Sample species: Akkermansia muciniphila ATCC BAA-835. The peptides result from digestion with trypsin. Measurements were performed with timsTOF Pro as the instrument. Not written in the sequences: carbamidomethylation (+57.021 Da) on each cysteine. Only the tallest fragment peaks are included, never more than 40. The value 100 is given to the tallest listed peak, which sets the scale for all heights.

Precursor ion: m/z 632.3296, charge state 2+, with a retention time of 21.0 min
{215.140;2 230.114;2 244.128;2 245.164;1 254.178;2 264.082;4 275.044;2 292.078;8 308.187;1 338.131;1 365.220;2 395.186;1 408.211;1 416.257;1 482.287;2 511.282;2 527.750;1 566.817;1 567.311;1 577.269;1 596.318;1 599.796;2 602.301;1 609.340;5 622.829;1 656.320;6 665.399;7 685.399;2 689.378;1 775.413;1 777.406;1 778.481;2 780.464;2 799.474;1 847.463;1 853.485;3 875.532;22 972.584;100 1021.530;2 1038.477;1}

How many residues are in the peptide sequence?
Residues: 10.

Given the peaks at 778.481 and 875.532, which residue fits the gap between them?
It works out to 97.051, which fits proline (P) (residue mass 97.053).

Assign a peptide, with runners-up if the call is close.
MCPPLYLTIR
Reliability: 99%

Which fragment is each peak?
* 972.584 = y8
* 875.532 = y7
* 292.078 = b2
* 665.399 = y5
* 264.082 = a2
* 215.140 = LT internal
* 778.481 = y6
* 566.817 = y9^2+

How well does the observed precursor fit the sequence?
theoretical_mz=632.3330; error=-5.4 ppm.

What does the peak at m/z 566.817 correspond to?
That's y9^2+ at m/z 566.817, in other words the last 9 residues (CPPLYLTIR), charge 2+.

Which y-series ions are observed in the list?
y5, y6, y7, y8 and y9.

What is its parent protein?
non-specific serine/threonine protein kinase (Amuc_1421, B2UKX1), residues 477 to 486.